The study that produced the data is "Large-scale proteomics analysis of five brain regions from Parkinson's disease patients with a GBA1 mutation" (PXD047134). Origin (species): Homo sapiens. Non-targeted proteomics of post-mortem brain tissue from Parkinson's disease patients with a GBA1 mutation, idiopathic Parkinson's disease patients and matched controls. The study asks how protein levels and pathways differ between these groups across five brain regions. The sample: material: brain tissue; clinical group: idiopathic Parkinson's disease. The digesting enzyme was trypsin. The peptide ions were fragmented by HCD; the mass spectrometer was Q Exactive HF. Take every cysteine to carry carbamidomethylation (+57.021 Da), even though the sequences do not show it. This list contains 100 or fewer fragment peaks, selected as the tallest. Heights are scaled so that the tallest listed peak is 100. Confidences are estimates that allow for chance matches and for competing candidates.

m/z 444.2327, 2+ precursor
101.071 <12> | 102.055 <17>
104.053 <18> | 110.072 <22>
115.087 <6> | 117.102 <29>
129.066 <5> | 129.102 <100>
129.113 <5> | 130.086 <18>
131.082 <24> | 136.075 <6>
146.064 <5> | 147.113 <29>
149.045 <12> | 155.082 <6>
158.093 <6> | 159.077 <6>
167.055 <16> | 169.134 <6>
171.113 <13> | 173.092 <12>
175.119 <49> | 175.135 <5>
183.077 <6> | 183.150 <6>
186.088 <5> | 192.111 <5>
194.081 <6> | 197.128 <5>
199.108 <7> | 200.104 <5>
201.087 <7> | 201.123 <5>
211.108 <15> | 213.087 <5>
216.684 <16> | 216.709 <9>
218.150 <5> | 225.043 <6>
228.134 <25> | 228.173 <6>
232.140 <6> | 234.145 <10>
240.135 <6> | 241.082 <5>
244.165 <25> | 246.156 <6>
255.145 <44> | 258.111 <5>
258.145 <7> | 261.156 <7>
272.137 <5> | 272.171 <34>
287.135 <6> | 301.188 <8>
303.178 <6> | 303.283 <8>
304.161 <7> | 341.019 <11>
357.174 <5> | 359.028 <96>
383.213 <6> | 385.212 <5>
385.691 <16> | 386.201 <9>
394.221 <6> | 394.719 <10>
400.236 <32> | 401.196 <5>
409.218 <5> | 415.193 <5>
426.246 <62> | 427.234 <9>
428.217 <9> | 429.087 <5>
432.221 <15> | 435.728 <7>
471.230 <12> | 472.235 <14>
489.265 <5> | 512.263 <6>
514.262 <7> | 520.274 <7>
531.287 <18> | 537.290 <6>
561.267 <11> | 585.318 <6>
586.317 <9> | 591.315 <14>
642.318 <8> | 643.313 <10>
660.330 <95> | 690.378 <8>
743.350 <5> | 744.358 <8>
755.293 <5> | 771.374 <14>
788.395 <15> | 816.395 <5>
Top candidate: VQEVQER (prob. 0.99)
Chemical formula: C36H62N12O14; Theoretical neutral mass: 886.4508 Da; Mass error: +0.0 ppm; Bonds covered: 6 of 6; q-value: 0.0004
Interpreted peaks:
  101.071 Q immonium
  102.055 E immonium
  129.113 R immonium
  158.093 y_1-17
  175.119 y_1
  211.108 b_2-17
  228.134 b_2
  287.135 y_2-17
  304.161 y_2
  357.174 b_3
  385.691 y_6-18^2+
  415.193 y_3-17
  432.221 y_3
  514.262 y_4-17
  531.287 y_4
  642.318 y_5-18
  643.313 y_5-17
  660.330 y_5
  788.395 y_6